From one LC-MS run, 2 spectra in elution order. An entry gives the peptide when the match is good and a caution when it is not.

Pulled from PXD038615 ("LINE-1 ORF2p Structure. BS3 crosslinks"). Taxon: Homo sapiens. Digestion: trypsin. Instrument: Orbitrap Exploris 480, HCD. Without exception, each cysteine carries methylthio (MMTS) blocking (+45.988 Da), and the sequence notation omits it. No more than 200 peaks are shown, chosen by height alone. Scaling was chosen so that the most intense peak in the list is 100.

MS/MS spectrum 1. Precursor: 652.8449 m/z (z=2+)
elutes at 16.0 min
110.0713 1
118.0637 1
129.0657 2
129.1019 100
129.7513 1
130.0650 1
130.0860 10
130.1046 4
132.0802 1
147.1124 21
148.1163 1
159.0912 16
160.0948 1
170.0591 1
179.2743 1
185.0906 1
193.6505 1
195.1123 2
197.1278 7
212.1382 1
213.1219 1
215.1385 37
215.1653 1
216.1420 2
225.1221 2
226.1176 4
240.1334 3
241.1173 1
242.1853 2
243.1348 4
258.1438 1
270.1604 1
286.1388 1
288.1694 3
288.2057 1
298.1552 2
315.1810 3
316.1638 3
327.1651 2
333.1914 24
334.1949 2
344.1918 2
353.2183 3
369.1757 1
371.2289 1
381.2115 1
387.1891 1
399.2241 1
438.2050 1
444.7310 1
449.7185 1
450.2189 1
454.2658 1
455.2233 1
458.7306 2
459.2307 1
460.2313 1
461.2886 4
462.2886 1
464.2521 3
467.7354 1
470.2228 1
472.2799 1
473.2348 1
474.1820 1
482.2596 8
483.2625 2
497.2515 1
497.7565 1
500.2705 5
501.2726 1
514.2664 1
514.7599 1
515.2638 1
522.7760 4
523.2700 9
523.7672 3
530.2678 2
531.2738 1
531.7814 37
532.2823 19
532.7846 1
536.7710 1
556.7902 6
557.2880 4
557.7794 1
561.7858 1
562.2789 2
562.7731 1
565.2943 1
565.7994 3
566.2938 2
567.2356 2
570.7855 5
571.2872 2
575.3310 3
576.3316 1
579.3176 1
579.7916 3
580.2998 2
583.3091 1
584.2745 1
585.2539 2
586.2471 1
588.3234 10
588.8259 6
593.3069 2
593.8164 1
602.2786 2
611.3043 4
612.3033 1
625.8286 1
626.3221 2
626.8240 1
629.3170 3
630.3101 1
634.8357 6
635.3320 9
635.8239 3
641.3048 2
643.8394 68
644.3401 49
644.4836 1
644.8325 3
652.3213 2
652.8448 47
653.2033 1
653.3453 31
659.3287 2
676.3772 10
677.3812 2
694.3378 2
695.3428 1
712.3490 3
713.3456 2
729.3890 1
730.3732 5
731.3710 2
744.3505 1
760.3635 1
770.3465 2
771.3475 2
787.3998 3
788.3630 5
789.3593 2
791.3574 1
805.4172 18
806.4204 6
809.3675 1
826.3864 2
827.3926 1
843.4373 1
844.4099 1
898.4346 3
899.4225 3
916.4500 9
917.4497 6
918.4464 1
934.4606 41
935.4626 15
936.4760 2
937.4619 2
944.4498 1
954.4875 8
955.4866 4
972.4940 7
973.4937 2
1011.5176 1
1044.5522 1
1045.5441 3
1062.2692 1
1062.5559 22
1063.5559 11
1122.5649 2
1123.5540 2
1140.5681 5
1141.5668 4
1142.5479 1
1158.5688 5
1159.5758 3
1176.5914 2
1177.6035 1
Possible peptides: none found
Observed mass: 1303.675 Da

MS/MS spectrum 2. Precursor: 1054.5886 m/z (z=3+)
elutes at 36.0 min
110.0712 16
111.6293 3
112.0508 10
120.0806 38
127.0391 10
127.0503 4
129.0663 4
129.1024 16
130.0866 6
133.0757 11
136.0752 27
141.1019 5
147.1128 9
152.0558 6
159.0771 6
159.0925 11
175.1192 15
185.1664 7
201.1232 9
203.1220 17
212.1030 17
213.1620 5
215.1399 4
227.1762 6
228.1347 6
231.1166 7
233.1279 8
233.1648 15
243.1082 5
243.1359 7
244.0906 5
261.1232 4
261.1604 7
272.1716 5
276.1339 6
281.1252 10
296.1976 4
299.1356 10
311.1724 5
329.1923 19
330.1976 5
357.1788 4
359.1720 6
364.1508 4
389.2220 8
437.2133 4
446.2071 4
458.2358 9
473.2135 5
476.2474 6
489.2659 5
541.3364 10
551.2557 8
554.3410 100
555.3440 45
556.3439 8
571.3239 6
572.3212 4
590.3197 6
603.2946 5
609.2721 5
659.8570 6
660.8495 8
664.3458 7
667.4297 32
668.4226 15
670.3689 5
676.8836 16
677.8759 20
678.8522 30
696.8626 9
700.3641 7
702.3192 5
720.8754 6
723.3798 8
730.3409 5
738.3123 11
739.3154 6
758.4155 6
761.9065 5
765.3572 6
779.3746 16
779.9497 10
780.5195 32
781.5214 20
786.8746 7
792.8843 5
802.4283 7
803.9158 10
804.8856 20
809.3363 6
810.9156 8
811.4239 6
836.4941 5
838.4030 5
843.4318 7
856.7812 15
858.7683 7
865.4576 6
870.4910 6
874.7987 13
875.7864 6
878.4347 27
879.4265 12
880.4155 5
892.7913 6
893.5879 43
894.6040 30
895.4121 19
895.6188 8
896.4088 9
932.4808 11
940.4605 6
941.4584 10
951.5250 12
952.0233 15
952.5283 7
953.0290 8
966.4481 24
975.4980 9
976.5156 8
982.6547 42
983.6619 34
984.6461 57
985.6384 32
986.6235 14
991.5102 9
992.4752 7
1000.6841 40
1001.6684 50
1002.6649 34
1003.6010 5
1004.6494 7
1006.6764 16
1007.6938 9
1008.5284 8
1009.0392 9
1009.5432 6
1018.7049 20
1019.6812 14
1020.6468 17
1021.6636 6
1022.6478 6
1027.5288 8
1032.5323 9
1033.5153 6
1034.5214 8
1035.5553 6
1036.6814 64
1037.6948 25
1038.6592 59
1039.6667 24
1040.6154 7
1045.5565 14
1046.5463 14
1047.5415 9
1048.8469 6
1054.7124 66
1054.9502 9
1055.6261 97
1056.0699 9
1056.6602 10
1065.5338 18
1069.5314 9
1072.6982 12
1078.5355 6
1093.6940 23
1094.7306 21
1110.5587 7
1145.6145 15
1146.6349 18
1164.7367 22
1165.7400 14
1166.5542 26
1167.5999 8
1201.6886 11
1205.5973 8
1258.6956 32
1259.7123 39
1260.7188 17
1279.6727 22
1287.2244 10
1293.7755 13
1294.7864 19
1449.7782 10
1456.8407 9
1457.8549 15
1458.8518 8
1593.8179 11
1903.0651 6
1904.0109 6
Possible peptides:
- LFQSIEKEGILPNSFYEASIILIPKPGR at M+2 [99%]
Formula: C148H235N35O41
Protein: LINE-1 retrotransposable element ORF2 protein (O00370)
Observed mass: 3160.744 Da (M+2 peak)
Annotated peaks:
ion	m/z
Imm-F	120.0806
Imm-Y	136.0752
y1	175.1192
a2	233.1648
b2	261.1604
internal PNS-H2O	281.1252
internal PNS	299.1356
y3	329.1923
y3 M+1	330.1976
internal YEA	364.1508
b3	389.2220
b4-H2O	458.2358
b4	476.2474
y5	554.3410
y5 M+1	555.3440
y5 M+2	556.3439
b5-H2O	571.3239
y6	667.4297
b6-H2O	700.3641
internal PNSFYE	738.3123
internal PNSFYE M+1	739.3154
y7	780.5195
y7 M+1	781.5214
b15-H2O 2+	843.4318
y8	893.5879
y17 2+	951.5250
y17 2+ M+1	952.0233
y17 2+ M+2	952.5283
y17 2+ M+3	953.0290
b8	975.4980
y9	1006.6764
b9	1032.5323
y10	1093.6940
b10	1145.6145
y11	1164.7367
y11 M+1	1165.7400
b11	1258.6956
y12	1293.7755
y12 M+1	1294.7864
y13	1456.8407
y13 M+1	1457.8549
y13 M+2	1458.8518